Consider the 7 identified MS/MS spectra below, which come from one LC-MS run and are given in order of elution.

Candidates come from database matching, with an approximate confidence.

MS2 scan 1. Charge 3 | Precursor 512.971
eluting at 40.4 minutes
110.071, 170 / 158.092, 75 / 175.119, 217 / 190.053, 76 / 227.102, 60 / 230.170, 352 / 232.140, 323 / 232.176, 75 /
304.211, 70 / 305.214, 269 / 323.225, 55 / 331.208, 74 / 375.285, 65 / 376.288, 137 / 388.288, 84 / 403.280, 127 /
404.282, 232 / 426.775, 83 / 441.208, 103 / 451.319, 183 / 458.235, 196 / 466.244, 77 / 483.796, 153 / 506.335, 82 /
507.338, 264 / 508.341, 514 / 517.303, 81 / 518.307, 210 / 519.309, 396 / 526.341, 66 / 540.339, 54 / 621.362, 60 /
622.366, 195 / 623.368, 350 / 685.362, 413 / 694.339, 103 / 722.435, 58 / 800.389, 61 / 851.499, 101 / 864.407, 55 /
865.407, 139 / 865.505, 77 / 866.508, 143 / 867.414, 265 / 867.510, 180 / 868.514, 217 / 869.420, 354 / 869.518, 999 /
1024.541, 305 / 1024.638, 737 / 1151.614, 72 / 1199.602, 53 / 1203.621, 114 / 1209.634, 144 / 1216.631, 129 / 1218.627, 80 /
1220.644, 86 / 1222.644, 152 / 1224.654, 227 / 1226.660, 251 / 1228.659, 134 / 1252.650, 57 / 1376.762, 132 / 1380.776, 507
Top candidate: [+304.2071]-K[+304.2071]DNIPEGR (prob. 0.90)
Theoretical neutral mass: 1535.8917 Da
Ion assignments:
110.071, 170 "?" / 158.092, 75 "y1-NH3" / 175.119, 217 "y1" / 190.053, 76 "?" / 227.102, 60 "?" / 230.170, 352 "?" / 232.140, 323 "y2" / 232.176, 75 "?" /
304.211, 70 "?" / 305.214, 269 "intact tag" / 323.225, 55 "?" / 331.208, 74 "?" / 375.285, 65 "?" / 376.288, 137 "?" / 388.288, 84 "?" / 403.280, 127 "?" /
404.282, 232 "?" / 426.775, 83 "b2²⁺" / 441.208, 103 "y4-NH3" / 451.319, 183 "?" / 458.235, 196 "y4" / 466.244, 77 "?" / 483.796, 153 "b3²⁺" / 506.335, 82 "?" /
507.338, 264 "?" / 508.341, 514 "?" / 517.303, 81 "?" / 518.307, 210 "?" / 519.309, 396 "?" / 526.341, 66 "?" / 540.339, 54 "b4²⁺" / 621.362, 60 "?" /
622.366, 195 "?" / 623.368, 350 "?" / 685.362, 413 "y6" / 694.339, 103 "?" / 722.435, 58 "?" / 800.389, 61 "y7" / 851.499, 101 "?" / 864.407, 55 "?" /
865.407, 139 "?" / 865.505, 77 "?" / 866.508, 143 "?" / 867.414, 265 "?" / 867.510, 180 "?" / 868.514, 217 "?" / 869.420, 354 "?" / 869.518, 999 "?" /
1024.541, 305 "?" / 1024.638, 737 "?" / 1151.614, 72 "?" / 1199.602, 53 "?" / 1203.621, 114 "?" / 1209.634, 144 "?" / 1216.631, 129 "?" / 1218.627, 80 "?" /
1220.644, 86 "?" / 1222.644, 152 "?" / 1224.654, 227 "?" / 1226.660, 251 "?" / 1228.659, 134 "?" / 1252.650, 57 "?" / 1376.762, 132 "?" / 1380.776, 507 "?"

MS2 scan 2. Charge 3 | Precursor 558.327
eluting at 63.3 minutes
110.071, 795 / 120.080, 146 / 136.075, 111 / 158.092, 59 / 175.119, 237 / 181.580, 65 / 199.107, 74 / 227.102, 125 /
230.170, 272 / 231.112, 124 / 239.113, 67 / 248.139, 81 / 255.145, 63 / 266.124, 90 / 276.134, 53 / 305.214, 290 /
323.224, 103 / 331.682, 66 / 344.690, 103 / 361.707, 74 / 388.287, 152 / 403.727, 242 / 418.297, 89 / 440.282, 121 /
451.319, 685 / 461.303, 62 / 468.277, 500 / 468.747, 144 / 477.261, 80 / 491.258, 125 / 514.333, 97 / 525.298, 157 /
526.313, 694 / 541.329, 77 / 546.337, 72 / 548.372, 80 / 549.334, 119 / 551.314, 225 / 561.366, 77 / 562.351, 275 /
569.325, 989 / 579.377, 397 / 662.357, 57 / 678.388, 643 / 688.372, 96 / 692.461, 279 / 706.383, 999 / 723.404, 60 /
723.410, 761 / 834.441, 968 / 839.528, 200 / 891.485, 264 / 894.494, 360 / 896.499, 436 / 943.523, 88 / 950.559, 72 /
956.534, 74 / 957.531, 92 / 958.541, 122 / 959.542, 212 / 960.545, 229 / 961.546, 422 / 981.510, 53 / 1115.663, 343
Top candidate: [+304.2071]-YTHQFLQK[+304.2071] (prob. 0.99)
Theoretical neutral mass: 1671.9594 Da
Ion assignments:
110.071, 795 "Imm-H" / 120.080, 146 "Imm-F" / 136.075, 111 "Imm-Y" / 158.092, 59 "?" / 175.119, 237 "?" / 181.580, 65 "?" / 199.107, 74 "?" / 227.102, 125 "?" /
230.170, 272 "?" / 231.112, 124 "?" / 239.113, 67 "TH internal" / 248.139, 81 "QF-CO internal" / 255.145, 63 "?" / 266.124, 90 "HQ internal" / 276.134, 53 "QF internal" / 305.214, 290 "intact tag" /
323.224, 103 "?" / 331.682, 66 "?" / 344.690, 103 "b3-H2O²⁺" / 361.707, 74 "?" / 388.287, 152 "?" / 403.727, 242 "?" / 418.297, 89 "?" / 440.282, 121 "a1" /
451.319, 685 "y1" / 461.303, 62 "?" / 468.277, 500 "b1" / 468.747, 144 "?" / 477.261, 80 "?" / 491.258, 125 "b5²⁺" / 514.333, 97 "?" / 525.298, 157 "?" /
526.313, 694 "?" / 541.329, 77 "a2" / 546.337, 72 "?" / 548.372, 80 "?" / 549.334, 119 "?" / 551.314, 225 "b2-H2O" / 561.366, 77 "y2-H2O" / 562.351, 275 "y2-NH3" /
569.325, 989 "b2" / 579.377, 397 "y2" / 662.357, 57 "?" / 678.388, 643 "a3" / 688.372, 96 "b3-H2O" / 692.461, 279 "y3" / 706.383, 999 "b3" / 723.404, 60 "?" /
723.410, 761 "?" / 834.441, 968 "b4" / 839.528, 200 "y4" / 891.485, 264 "?" / 894.494, 360 "?" / 896.499, 436 "?" / 943.523, 88 "?" / 950.559, 72 "y5-NH3" /
956.534, 74 "?" / 957.531, 92 "?" / 958.541, 122 "?" / 959.542, 212 "?" / 960.545, 229 "?" / 961.546, 422 "?" / 981.510, 53 "b5" / 1115.663, 343 "?"

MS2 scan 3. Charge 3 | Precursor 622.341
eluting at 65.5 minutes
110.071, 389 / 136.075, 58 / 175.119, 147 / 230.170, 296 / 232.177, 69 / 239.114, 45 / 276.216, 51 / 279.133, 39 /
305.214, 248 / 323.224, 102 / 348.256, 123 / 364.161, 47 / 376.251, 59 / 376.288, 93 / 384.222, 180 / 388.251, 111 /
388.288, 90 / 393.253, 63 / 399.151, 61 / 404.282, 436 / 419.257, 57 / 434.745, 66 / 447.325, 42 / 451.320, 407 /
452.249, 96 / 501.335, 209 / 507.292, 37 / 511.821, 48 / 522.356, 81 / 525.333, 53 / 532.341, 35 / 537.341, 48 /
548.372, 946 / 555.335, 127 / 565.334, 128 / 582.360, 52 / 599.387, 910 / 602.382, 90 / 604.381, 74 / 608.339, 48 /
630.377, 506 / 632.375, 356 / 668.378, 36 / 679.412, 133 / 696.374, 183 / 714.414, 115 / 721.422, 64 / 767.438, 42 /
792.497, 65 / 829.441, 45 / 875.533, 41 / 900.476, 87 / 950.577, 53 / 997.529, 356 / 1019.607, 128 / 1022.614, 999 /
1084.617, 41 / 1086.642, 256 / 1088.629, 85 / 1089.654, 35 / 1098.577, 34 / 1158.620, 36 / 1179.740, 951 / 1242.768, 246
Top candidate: [+304.2071]-VPEHTPADDPTLLR (prob. 0.99)
Theoretical neutral mass: 1864.0015 Da
Ion assignments:
110.071, 389 "Imm-H" / 136.075, 58 "?" / 175.119, 147 "y1" / 230.170, 296 "?" / 232.177, 69 "?" / 239.114, 45 "?" / 276.216, 51 "?" / 279.133, 39 "?" /
305.214, 248 "intact tag" / 323.224, 102 "?" / 348.256, 123 "?" / 364.161, 47 "PEH internal" / 376.251, 59 "?" / 376.288, 93 "a1" / 384.222, 180 "b4²⁺" / 388.251, 111 "?" /
388.288, 90 "?" / 393.253, 63 "?" / 399.151, 61 "PADD internal" / 404.282, 436 "b1" / 419.257, 57 "?" / 434.745, 66 "b5²⁺" / 447.325, 42 "?" / 451.320, 407 "?" /
452.249, 96 "?" / 501.335, 209 "b2" / 507.292, 37 "?" / 511.821, 48 "?" / 522.356, 81 "?" / 525.333, 53 "?" / 532.341, 35 "?" / 537.341, 48 "?" /
548.372, 946 "?" / 555.335, 127 "?" / 565.334, 128 "?" / 582.360, 52 "y5-NH3" / 599.387, 910 "y5" / 602.382, 90 "a3" / 604.381, 74 "?" / 608.339, 48 "?" /
630.377, 506 "b3" / 632.375, 356 "?" / 668.378, 36 "?" / 679.412, 133 "?" / 696.374, 183 "?" / 714.414, 115 "y6" / 721.422, 64 "?" / 767.438, 42 "b4" /
792.497, 65 "?" / 829.441, 45 "y7" / 875.533, 41 "?" / 900.476, 87 "y8" / 950.577, 53 "?" / 997.529, 356 "y9" / 1019.607, 128 "?" / 1022.614, 999 "?" /
1084.617, 41 "?" / 1086.642, 256 "?" / 1088.629, 85 "?" / 1089.654, 35 "?" / 1098.577, 34 "y10" / 1158.620, 36 "?" / 1179.740, 951 "?" / 1242.768, 246 "?"

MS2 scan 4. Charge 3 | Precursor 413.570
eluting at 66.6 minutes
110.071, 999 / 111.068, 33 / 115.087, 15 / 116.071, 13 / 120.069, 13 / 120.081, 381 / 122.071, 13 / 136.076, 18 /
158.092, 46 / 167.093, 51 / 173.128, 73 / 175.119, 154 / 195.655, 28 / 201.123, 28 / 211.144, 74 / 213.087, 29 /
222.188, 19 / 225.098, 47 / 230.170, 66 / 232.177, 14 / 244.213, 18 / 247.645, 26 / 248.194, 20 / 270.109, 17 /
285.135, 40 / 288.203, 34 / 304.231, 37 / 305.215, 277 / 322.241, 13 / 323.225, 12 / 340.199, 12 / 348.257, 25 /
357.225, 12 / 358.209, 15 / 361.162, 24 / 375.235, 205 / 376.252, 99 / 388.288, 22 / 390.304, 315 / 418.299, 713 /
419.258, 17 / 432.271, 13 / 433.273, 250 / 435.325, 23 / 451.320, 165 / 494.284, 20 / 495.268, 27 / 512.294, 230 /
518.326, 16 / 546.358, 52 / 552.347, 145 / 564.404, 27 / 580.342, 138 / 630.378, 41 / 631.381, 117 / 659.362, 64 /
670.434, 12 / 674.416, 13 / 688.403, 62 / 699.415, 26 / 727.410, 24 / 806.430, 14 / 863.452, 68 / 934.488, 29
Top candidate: [+304.2071]-AGFFHSIR (prob. 0.99)
Theoretical neutral mass: 1237.6892 Da
Ion assignments:
110.071, 999 "Imm-H" / 111.068, 33 "?" / 115.087, 15 "?" / 116.071, 13 "?" / 120.069, 13 "?" / 120.081, 381 "Imm-F" / 122.071, 13 "?" / 136.076, 18 "?" /
158.092, 46 "y1-NH3" / 167.093, 51 "?" / 173.128, 73 "SI-CO internal" / 175.119, 154 "y1" / 195.655, 28 "?" / 201.123, 28 "SI internal" / 211.144, 74 "?" / 213.087, 29 "?" /
222.188, 19 "?" / 225.098, 47 "HS internal" / 230.170, 66 "?" / 232.177, 14 "?" / 244.213, 18 "?" / 247.645, 26 "y4-H2O²⁺" / 248.194, 20 "?" / 270.109, 17 "?" /
285.135, 40 "FH internal" / 288.203, 34 "y2" / 304.231, 37 "?" / 305.215, 277 "intact tag" / 322.241, 13 "?" / 323.225, 12 "?" / 340.199, 12 "?" / 348.257, 25 "a1" /
357.225, 12 "y3-H2O" / 358.209, 15 "y3-NH3" / 361.162, 24 "?" / 375.235, 205 "y3" / 376.252, 99 "b1" / 388.288, 22 "?" / 390.304, 315 "?" / 418.299, 713 "?" /
419.258, 17 "?" / 432.271, 13 "?" / 433.273, 250 "b2" / 435.325, 23 "?" / 451.320, 165 "?" / 494.284, 20 "y4-H2O" / 495.268, 27 "y4-NH3" / 512.294, 230 "y4" /
518.326, 16 "?" / 546.358, 52 "?" / 552.347, 145 "a3" / 564.404, 27 "?" / 580.342, 138 "b3" / 630.378, 41 "?" / 631.381, 117 "?" / 659.362, 64 "y5" /
670.434, 12 "?" / 674.416, 13 "?" / 688.403, 62 "?" / 699.415, 26 "a4" / 727.410, 24 "b4" / 806.430, 14 "y6" / 863.452, 68 "y7" / 934.488, 29 "?"

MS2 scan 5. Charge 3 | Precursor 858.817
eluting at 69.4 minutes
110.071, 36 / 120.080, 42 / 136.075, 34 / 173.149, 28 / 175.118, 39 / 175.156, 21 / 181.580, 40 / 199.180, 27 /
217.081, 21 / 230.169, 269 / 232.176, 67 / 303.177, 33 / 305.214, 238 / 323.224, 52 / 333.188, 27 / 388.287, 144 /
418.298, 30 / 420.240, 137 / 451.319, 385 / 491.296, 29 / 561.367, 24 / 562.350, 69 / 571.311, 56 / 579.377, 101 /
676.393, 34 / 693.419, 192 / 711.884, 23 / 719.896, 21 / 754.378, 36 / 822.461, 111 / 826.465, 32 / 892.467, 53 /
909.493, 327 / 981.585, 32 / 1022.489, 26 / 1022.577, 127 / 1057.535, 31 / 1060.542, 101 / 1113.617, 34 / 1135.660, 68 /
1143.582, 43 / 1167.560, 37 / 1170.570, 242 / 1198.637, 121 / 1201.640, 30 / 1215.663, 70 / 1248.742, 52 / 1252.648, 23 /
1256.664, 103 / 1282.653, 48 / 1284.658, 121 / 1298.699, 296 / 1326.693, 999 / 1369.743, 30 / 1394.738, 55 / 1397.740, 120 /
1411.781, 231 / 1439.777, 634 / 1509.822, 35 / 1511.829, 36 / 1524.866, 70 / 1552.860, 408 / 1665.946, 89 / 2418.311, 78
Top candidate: [+304.2071]-DK[+304.2071]EC[+57.0215]GQLLISENQK[+304.2071] (prob. 0.99)
Theoretical neutral mass: 2573.4305 Da
Ion assignments:
110.071, 36 "?" / 120.080, 42 "?" / 136.075, 34 "?" / 173.149, 28 "?" / 175.118, 39 "?" / 175.156, 21 "?" / 181.580, 40 "?" / 199.180, 27 "?" /
217.081, 21 "SE internal" / 230.169, 269 "?" / 232.176, 67 "?" / 303.177, 33 "?" / 305.214, 238 "intact tag" / 323.224, 52 "?" / 333.188, 27 "?" / 388.287, 144 "?" /
418.298, 30 "?" / 420.240, 137 "b1" / 451.319, 385 "y1" / 491.296, 29 "b3²⁺" / 561.367, 24 "y2-H2O" / 562.350, 69 "y2-NH3" / 571.311, 56 "b4²⁺" / 579.377, 101 "y2" /
676.393, 34 "y3-NH3" / 693.419, 192 "y3" / 711.884, 23 "b7-NH3²⁺" / 719.896, 21 "?" / 754.378, 36 "?" / 822.461, 111 "y4" / 826.465, 32 "?" / 892.467, 53 "y5-NH3" /
909.493, 327 "y5" / 981.585, 32 "b3" / 1022.489, 26 "?" / 1022.577, 127 "y6" / 1057.535, 31 "?" / 1060.542, 101 "?" / 1113.617, 34 "?" / 1135.660, 68 "y7" /
1143.582, 43 "?" / 1167.560, 37 "?" / 1170.570, 242 "?" / 1198.637, 121 "b5" / 1201.640, 30 "?" / 1215.663, 70 "?" / 1248.742, 52 "y8" / 1252.648, 23 "?" /
1256.664, 103 "?" / 1282.653, 48 "?" / 1284.658, 121 "?" / 1298.699, 296 "a6" / 1326.693, 999 "b6" / 1369.743, 30 "?" / 1394.738, 55 "?" / 1397.740, 120 "?" /
1411.781, 231 "a7" / 1439.777, 634 "b7" / 1509.822, 35 "?" / 1511.829, 36 "?" / 1524.866, 70 "a8" / 1552.860, 408 "b8" / 1665.946, 89 "b9" / 2418.311, 78 "?"

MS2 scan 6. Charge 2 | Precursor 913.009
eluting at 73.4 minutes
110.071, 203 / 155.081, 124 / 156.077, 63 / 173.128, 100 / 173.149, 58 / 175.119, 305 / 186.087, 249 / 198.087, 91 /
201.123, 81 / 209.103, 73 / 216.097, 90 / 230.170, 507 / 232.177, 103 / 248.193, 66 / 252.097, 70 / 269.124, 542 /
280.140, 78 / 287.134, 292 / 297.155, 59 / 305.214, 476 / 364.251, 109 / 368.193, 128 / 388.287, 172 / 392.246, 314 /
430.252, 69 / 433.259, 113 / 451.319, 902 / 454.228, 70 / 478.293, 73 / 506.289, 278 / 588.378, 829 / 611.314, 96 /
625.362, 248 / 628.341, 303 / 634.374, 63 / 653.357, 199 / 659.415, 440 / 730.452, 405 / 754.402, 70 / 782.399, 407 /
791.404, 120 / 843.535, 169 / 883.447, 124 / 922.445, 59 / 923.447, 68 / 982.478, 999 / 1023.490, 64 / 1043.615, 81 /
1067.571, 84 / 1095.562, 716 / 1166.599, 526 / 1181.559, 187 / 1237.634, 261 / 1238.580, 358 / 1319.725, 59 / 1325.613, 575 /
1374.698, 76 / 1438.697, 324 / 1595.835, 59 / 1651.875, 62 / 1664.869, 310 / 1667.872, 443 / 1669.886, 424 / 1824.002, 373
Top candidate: [+304.2071]-SNFEEALAAHK[+304.2071] (prob. 0.99)
Theoretical neutral mass: 1824.0027 Da
Ion assignments:
110.071, 203 "Imm-H" / 155.081, 124 "?" / 156.077, 63 "?" / 173.128, 100 "?" / 173.149, 58 "?" / 175.119, 305 "?" / 186.087, 249 "?" / 198.087, 91 "?" /
201.123, 81 "?" / 209.103, 73 "AH internal" / 216.097, 90 "?" / 230.170, 507 "?" / 232.177, 103 "?" / 248.193, 66 "?" / 252.097, 70 "?" / 269.124, 542 "?" /
280.140, 78 "AAH internal" / 287.134, 292 "?" / 297.155, 59 "?" / 305.214, 476 "intact tag" / 364.251, 109 "a1" / 368.193, 128 "?" / 388.287, 172 "?" / 392.246, 314 "b1" /
430.252, 69 "?" / 433.259, 113 "?" / 451.319, 902 "y1" / 454.228, 70 "?" / 478.293, 73 "a2" / 506.289, 278 "b2" / 588.378, 829 "y2" / 611.314, 96 "?" /
625.362, 248 "a3" / 628.341, 303 "?" / 634.374, 63 "?" / 653.357, 199 "b3" / 659.415, 440 "y3" / 730.452, 405 "y4" / 754.402, 70 "a4" / 782.399, 407 "b4" /
791.404, 120 "?" / 843.535, 169 "y5" / 883.447, 124 "?" / 922.445, 59 "?" / 923.447, 68 "?" / 982.478, 999 "b6" / 1023.490, 64 "?" / 1043.615, 81 "y7" /
1067.571, 84 "a7" / 1095.562, 716 "b7" / 1166.599, 526 "b8" / 1181.559, 187 "?" / 1237.634, 261 "b9" / 1238.580, 358 "?" / 1319.725, 59 "y9" / 1325.613, 575 "?" /
1374.698, 76 "b10" / 1438.697, 324 "?" / 1595.835, 59 "?" / 1651.875, 62 "?" / 1664.869, 310 "?" / 1667.872, 443 "?" / 1669.886, 424 "?" / 1824.002, 373 "?"

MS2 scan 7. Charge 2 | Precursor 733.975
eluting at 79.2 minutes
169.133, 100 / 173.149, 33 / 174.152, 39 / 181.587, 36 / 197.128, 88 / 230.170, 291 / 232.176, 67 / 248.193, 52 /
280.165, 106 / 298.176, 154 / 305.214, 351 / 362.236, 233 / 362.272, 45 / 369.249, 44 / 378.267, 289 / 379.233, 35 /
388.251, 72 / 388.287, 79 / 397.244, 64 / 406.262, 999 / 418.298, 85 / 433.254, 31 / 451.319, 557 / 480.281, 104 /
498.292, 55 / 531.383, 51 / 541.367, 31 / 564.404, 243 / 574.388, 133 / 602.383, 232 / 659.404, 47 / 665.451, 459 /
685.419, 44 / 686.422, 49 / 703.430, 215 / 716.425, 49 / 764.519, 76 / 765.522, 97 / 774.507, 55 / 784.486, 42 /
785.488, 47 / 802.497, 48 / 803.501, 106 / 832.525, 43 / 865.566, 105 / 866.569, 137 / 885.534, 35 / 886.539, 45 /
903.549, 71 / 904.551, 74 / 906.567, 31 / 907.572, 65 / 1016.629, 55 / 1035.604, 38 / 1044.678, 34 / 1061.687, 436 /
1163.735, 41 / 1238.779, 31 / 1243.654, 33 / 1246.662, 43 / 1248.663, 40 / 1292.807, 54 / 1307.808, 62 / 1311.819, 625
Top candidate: [+304.2071]-TPVTVTLK[+304.2071] (prob. 0.99)
Theoretical neutral mass: 1465.9365 Da
Ion assignments:
169.133, 100 "PV-CO internal" / 173.149, 33 "?" / 174.152, 39 "?" / 181.587, 36 "?" / 197.128, 88 "PV internal" / 230.170, 291 "?" / 232.176, 67 "?" / 248.193, 52 "?" /
280.165, 106 "PVT-H2O internal" / 298.176, 154 "PVT internal" / 305.214, 351 "intact tag" / 362.236, 233 "?" / 362.272, 45 "?" / 369.249, 44 "?" / 378.267, 289 "a1" / 379.233, 35 "?" /
388.251, 72 "?" / 388.287, 79 "?" / 397.244, 64 "PVTV internal" / 406.262, 999 "b1" / 418.298, 85 "?" / 433.254, 31 "?" / 451.319, 557 "y1" / 480.281, 104 "?" /
498.292, 55 "PVTVT internal" / 531.383, 51 "?" / 541.367, 31 "?" / 564.404, 243 "y2" / 574.388, 133 "a3" / 602.383, 232 "b3" / 659.404, 47 "?" / 665.451, 459 "y3" /
685.419, 44 "b4-H2O" / 686.422, 49 "?" / 703.430, 215 "b4" / 716.425, 49 "?" / 764.519, 76 "y4" / 765.522, 97 "?" / 774.507, 55 "a5" / 784.486, 42 "b5-H2O" /
785.488, 47 "?" / 802.497, 48 "b5" / 803.501, 106 "?" / 832.525, 43 "?" / 865.566, 105 "y5" / 866.569, 137 "?" / 885.534, 35 "b6-H2O" / 886.539, 45 "?" /
903.549, 71 "b6" / 904.551, 74 "b6 iso1" / 906.567, 31 "?" / 907.572, 65 "?" / 1016.629, 55 "b7" / 1035.604, 38 "?" / 1044.678, 34 "?" / 1061.687, 436 "y7" /
1163.735, 41 "?" / 1238.779, 31 "?" / 1243.654, 33 "?" / 1246.662, 43 "?" / 1248.663, 40 "?" / 1292.807, 54 "?" / 1307.808, 62 "?" / 1311.819, 625 "?"

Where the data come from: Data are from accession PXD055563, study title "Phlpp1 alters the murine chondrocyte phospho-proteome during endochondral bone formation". The sample was obtained from Mus musculus. Sample details: material: chondrocytes; extract: total protein (unenriched); fraction: 04. The sample was digested using trypsin. MS used: Orbitrap Fusion Lumos.